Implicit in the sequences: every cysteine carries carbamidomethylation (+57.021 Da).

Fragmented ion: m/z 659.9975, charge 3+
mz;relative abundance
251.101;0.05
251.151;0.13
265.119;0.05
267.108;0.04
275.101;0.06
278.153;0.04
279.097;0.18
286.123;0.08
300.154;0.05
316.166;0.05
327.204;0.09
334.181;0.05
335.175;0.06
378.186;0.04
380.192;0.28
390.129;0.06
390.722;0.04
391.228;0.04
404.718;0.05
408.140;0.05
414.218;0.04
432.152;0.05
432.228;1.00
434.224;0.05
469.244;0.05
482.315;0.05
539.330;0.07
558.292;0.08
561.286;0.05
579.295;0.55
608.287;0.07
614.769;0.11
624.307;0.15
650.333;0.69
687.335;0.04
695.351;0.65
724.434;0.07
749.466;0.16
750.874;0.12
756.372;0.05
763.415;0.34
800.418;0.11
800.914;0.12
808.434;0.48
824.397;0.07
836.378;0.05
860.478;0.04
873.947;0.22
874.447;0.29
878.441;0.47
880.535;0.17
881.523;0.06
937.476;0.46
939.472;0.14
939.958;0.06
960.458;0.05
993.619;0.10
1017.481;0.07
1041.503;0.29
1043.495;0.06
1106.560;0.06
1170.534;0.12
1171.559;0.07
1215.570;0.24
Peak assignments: y_2 +MK (278.153), y_3 +G (335.175), y_4 +P (432.228), y_5 +F (579.295), y_6 +A (650.333), y_7 +L (763.415), y_8 +D (878.441), y_9 +Y (1041.503), b_2 +IH (251.151), b_3 +E (380.192), b_5 +PF (624.307), b_6 +A (695.351), b_7 +L (808.434), b_7^2 (404.718), b_8 +E (937.476), b_8^2 (469.244), b_10 +YD (1215.570), b_10^2 (608.287), y_4-18 (414.218), internal-YD-28 (251.101), internal-HE (267.108), internal-YD (279.097), internal-PGM (286.123), internal-DLA (300.154), internal-PFA (316.166), internal-EYD-18 (390.129), internal-EYD (408.140), internal-PFALE (558.292)
Call: IHEPFALEYDLAFPGMK
How sure: 0.99
Next best: none found
PTMs: none; Calculated mass: 1976.9706 Da; Precursor error: +0.0 ppm; Protein's organism: Myxococcus xanthus; Observed mass: 1976.971 Da; Order not fixed by the main ion series: I1-H2, P4-F5, M16-K17

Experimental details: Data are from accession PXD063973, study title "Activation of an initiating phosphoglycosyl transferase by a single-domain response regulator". The biological material was derived from Myxococcus xanthus DK 1622. Sample conditions: strain: DK1622 background; material: cells. Digestion was done with trypsin. The measurements used Orbitrap Exploris 480 as the mass spectrometer and HCD for fragmentation.